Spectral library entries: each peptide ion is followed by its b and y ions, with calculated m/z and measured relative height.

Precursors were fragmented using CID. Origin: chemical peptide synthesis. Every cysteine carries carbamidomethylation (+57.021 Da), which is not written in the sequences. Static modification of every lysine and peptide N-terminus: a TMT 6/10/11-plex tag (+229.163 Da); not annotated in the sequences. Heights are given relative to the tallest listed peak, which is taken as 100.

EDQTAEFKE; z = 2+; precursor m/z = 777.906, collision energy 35
[359.2128,17] [b1]
[474.2397,100] [b2]
[505.3183,22] [y2]
[602.2983,20] [b3]
[652.3867,57] [y3]
[703.3460,37] [b4]
[704.3796,73] [b8++]
[781.4293,3] [y4]
[852.4664,31] [y5]
[903.4257,50] [b6]
[953.5141,31] [y6]
[1050.4941,22] [b7]
[1081.5728,63] [y7]
[1196.5996,25] [y8]

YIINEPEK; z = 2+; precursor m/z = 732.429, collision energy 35
[366.2105,17] [y4++]
[393.2336,4] [b1]
[505.3183,6] [y2]
[506.3176,56] [b2]
[602.3711,100] [y3]
[619.4017,33] [b3]
[731.4137,1] [y4]
[733.4446,15] [b4]
[845.4566,46] [y5]
[862.4872,73] [b5]
[958.5406,49] [y6]
[959.5400,21] [b6]
[1071.6248,32] [y7]
[1088.5825,13] [b7]

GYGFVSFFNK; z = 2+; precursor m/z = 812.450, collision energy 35
[287.1917,12] [b1]
[376.2757,23] [y1]
[450.2550,24] [b2]
[490.3187,31] [y2]
[507.2765,22] [b3]
[637.3871,45] [y3]
[654.3448,72] [b4]
[753.4133,69] [b5]
[784.4555,35] [y4]
[840.4453,29] [b6]
[871.4875,100] [y5]
[970.5559,53] [y6]
[987.5137,22] [b7]
[1117.6244,16] [y7]
[1134.5822,23] [b8]
[1174.6458,40] [y8]
[1248.6251,20] [b9]
[1337.7091,13] [y9]

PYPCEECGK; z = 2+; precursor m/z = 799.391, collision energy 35
[376.2757,9] [y1]
[433.2972,7] [y2]
[490.2863,42] [b2]
[506.2255,2] [y6++]
[554.7519,6] [y7++]
[587.3391,2] [b3]
[593.3278,18] [y3]
[636.2835,2] [y8++]
[722.3704,22] [y4]
[747.3697,7] [b4]
[851.4130,7] [y5]
[876.4123,14] [b5]
[1005.4549,13] [b6]
[1011.4437,5] [y6]
[1108.4965,100] [y7]
[1165.4856,5] [b7]
[1222.5070,3] [b8]
[1271.5598,7] [y8]

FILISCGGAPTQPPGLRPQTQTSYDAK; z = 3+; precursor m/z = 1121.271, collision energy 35
[376.2757,12] [y1]
[377.2386,14] [b1]
[447.3128,44] [y2]
[490.3227,22] [b2]
[521.2744,2] [y7++]
[562.3398,5] [y3]
[571.7982,1] [y8++]
[603.4067,44] [b3]
[684.3538,4] [y10++]
[716.4908,40] [b4]
[725.4031,5] [y4]
[762.4044,4] [y11++]
[803.5228,13] [b5]
[812.4351,6] [y5]
[818.9464,4] [y12++]
[847.4572,2] [y13++]
[895.9836,17] [y14++]
[913.4828,6] [y6]
[944.5099,100] [y15++]
[963.5535,6] [b6]
[998.0560,10] [b17++]
[1008.5392,4] [y16++]
[1020.5750,10] [b7]
[1041.5414,3] [y7]
[1046.5824,5] [b18++]
[1059.0631,4] [y17++]
[1077.5964,20] [b8]
[1107.5895,17] [y18++]
[1110.6117,2] [b19++]
[1142.5891,8] [y8]
[1148.6335,41] [b9]
[1161.1355,1] [b20++]
[1171.6188,11] [y20++]
[1200.1295,31] [y21++]
[1225.1648,8] [b21++]
[1245.6863,7] [b10]
[1270.6477,2] [y9]
[1275.6886,3] [b22++]
[1280.1448,34] [y22++]
[1319.2046,5] [b23++]
[1323.6608,94] [y23++]
[1346.7340,7] [b11]
[1367.7004,13] [y10]
[1380.2029,39] [y24++]
[1400.7363,6] [b24++]
[1436.7449,47] [y25++]
[1458.2498,33] [b25++]
[1474.7926,26] [b12]
[1493.2869,27] [y26++]
[1493.7683,20] [b26++]
[1571.8453,2] [b13]
[1636.8856,1] [y12]
[1668.8981,1] [b14]
[1839.0037,4] [b16]
[1888.0126,4] [y15]